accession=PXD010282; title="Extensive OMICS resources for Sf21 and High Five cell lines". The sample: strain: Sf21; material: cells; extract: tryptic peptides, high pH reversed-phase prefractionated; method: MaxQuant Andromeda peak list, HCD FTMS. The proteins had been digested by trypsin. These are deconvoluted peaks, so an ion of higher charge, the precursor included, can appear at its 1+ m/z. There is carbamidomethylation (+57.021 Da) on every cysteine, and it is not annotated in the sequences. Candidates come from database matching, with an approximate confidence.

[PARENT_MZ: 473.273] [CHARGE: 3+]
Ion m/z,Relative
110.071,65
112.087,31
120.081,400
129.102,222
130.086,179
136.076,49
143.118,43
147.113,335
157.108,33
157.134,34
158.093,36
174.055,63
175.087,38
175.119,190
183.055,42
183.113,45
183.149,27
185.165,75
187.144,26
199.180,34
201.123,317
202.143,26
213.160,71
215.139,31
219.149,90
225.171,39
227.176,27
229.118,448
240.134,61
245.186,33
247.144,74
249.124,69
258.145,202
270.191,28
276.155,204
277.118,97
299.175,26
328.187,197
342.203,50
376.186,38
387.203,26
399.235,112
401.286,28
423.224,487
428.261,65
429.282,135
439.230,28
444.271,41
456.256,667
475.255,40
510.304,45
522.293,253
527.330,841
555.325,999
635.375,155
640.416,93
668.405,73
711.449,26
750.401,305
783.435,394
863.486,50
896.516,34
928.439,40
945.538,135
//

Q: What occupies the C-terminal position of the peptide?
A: K (lysine).

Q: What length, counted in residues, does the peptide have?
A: Number of residues: 12.

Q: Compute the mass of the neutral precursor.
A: The value is 1416.797 Da, the product of (m/z − 1.00728) and 3.

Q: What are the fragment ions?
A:
ion	m/z
y1 +K	147.113
y2 +E	276.155
y3 +F	423.224
y4 +V	522.293
y5 +L	635.375
y6 +D	750.401
y7 +I	863.486
b2 +RL	270.191
b3 +E	399.235
b4 +G	456.256
b5 +V	555.325
b6 +I	668.405
b7 +D	783.435
b8 +L	896.516
y1-H2O	129.102
y1-NH3	130.086
y2-H2O	258.145
b4-NH3	439.230
a4	428.261
a5	527.330
a6	640.416
int. VI-CO	185.165
int. ID-CO	201.123
int. VI	213.160
int. VF-CO	219.149
int. ID	229.118
int. VF	247.144
int. FE-CO	249.124
int. FE	277.118
int. VID	328.187
int. IDL	342.203
int. VFE	376.186
int. DLVF	475.255
Imm-R-NH3	112.087
Imm-F	120.081

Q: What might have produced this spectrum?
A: RLEGVIDLVFEK
Chance of being right: 0.99

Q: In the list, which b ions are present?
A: b2, b3, b4, b5, b6, b7 and b8.

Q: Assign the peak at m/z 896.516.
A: The ion b8 gives the peak at m/z 896.516; it corresponds to the first 8 residues (RLEGVIDL), charge 1+.

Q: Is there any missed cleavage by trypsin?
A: Yes: after R1 (1 in all).

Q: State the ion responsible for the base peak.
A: The peak at m/z 555.325 comes from b5, that is, the first 5 residues (RLEGV), charge 1+.